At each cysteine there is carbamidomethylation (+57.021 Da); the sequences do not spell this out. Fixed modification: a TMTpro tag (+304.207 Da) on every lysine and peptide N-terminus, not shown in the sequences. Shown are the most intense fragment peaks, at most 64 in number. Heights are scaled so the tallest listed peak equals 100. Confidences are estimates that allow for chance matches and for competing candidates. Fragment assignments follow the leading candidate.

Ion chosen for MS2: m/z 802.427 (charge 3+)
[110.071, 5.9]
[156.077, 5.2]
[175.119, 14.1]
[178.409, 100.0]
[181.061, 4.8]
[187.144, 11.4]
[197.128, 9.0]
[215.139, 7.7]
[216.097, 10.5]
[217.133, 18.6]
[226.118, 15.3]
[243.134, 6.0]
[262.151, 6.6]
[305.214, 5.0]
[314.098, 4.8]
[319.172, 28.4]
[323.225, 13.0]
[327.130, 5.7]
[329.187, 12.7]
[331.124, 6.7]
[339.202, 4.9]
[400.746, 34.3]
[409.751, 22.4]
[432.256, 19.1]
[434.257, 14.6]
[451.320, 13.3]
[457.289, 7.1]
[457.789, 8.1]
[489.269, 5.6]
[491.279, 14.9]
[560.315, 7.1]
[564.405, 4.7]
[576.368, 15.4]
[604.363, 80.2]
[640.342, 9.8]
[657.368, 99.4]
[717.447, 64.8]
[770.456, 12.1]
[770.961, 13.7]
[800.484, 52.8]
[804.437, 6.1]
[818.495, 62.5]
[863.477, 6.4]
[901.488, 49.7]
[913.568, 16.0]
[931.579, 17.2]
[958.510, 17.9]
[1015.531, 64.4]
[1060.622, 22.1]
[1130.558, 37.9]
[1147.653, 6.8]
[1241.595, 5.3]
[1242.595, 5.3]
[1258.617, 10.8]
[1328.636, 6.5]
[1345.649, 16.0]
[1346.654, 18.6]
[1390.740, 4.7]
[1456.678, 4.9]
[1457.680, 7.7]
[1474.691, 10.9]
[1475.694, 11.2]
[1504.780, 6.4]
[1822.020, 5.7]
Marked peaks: [(175.119, "y1"), (262.151, "y2"), (319.172, "y3"), (432.256, "y4"), (560.315, "y5"), (657.368, "y6"), (329.187, "y6++"), (804.437, "y7"), (901.488, "y8"), (958.510, "y9"), (1015.531, "y10"), (1130.558, "y11"), (1258.617, "y12"), (1345.649, "y13"), (1474.691, "y14"), (434.257, "b1"), (491.279, "b2"), (604.363, "b3"), (717.447, "b4"), (818.495, "b5"), (931.579, "b6"), (1060.622, "b7"), (1147.653, "b8"), (1390.740, "b10"), (1504.780, "b12"), (640.342, "y6-NH3"), (1241.595, "y12-NH3"), (1456.678, "y14-H2O"), (800.484, "b5-H2O"), (913.568, "b6-H2O"), (576.368, "a3"), (187.144, "internal IT-CO"), (197.128, "internal IT-H2O"), (215.139, "internal IT"), (216.097, "internal SQ"), (226.118, "internal PQ"), (243.134, "internal IE"), (327.130, "internal DGGP"), (331.124, "internal SQD"), (339.202, "internal PQL"), (305.214, "whole tag"), (1242.595, "y12-NH3 isotope"), (1346.654, "y13 isotope"), (1457.680, "y14-H2O isotope"), (1475.694, "y14 isotope")]
Top candidate: EGIITIESQDGGPFPQLGSR [99%]
Modifications: only the fixed ones
Molecular formula: C99[13C]7H170N26[15N]2O35
Backbone bonds with an ion: 19 of 19
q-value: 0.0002
Protein: Integrin beta-4 (ITGB4, P16144)
Neutral mass: 2404.259 Da
Order taken from the database: none

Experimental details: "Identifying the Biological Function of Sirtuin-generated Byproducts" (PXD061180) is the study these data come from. The specimen is from Homo sapiens. Proteins were cut into peptides with trypsin. Instrument: Orbitrap Fusion Lumos (fragmentation by HCD).